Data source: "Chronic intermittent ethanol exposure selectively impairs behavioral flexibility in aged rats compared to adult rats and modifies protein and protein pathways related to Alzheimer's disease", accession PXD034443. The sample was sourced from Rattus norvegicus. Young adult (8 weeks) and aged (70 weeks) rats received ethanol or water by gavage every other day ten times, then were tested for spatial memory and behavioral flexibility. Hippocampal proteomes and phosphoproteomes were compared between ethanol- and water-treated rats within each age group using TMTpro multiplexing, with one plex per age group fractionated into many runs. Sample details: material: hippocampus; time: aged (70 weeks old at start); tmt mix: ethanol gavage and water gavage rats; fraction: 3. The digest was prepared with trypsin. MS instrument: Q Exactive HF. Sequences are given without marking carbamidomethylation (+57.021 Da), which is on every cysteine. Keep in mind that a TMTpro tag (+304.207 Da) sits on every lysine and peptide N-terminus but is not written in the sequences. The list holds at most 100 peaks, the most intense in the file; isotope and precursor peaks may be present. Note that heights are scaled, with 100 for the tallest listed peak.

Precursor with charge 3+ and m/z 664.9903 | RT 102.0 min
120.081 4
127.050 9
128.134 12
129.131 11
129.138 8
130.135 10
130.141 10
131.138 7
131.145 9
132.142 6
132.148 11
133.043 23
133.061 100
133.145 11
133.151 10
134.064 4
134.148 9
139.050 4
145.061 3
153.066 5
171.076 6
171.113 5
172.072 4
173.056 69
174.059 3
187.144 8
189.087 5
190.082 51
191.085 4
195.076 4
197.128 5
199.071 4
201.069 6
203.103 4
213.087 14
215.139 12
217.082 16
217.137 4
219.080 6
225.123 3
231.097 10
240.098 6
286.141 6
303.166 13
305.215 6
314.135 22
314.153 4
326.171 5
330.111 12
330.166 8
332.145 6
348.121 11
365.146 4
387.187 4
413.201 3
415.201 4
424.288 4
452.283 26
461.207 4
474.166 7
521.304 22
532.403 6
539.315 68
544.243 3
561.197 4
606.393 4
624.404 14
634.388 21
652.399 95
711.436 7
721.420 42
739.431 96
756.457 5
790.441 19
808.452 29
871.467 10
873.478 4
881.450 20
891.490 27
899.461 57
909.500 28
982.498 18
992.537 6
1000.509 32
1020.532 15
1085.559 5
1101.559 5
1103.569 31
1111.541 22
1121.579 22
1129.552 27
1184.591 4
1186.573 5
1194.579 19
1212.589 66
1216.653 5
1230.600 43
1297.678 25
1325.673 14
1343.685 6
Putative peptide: FSLSCTETLMSELGN
Estimated confidence: 0.99
Modified residues: only the fixed ones
Elemental formula: C78[13C]7H138N18[15N]2O30S2
Explained intensity: 73%
Bond coverage: 11 of 14
Precursor neutral mass: 1991.949 Da
Termini: one end was not made by the enzyme
Residues whose order the peaks leave open: M10-E12, G14-N15
Annotated peaks: {"739.431": "b4", "652.399": "b3", "173.056": "y2-NH3", "539.315": "b2", "1212.589": "b8-H2O", "899.461": "b5", "190.082": "y2", "1230.600": "b8", "721.420": "b4-H2O", "1000.509": "b6", "1129.552": "b7", "452.283": "b1", "133.043": "immonium C(cam)", "1111.541": "b7-H2O", "314.135": "internal-TET-H2O", "521.304": "b2-H2O", "634.388": "b3-H2O", "881.450": "b5-H2O", "982.498": "b6-H2O", "217.082": "internal-SE", "1325.673": "b9-H2O", "624.404": "a3", "213.087": "internal-TE-H2O", "303.166": "y3", "215.139": "internal-TL", "330.111": "internal-MSE-H2O", "128.134": "reporter ion", "132.148": "reporter ion", "133.145": "reporter ion", "129.131": "reporter ion", "348.121": "internal-MSE", "871.467": "a5", "231.097": "internal-TE", "133.151": "reporter ion", "130.135": "reporter ion", "130.141": "reporter ion", "134.148": "reporter ion", "131.145": "reporter ion", "129.138": "reporter ion", "187.144": "internal-TL-CO", "330.166": "internal-SEL", "711.436": "a4", "131.138": "reporter ion", "201.069": "internal-MS-H2O", "132.142": "reporter ion", "332.145": "internal-TET", "219.080": "internal-MS", "305.215": "intact tag", "1343.685": "b9", "286.141": "y3-NH3", "189.087": "internal-SE-CO", "1101.559": "a7", "197.128": "internal-TL-H2O", "171.113": "internal-LG", "461.207": "internal-LMSE", "424.288": "a1", "387.187": "internal-SELG", "199.071": "internal-SE-H2O", "203.103": "internal-TE-CO", "191.085": "internal-MS-CO", "120.081": "immonium F", "172.072": "y2-H2O", "174.059": "y2-NH3 13C"}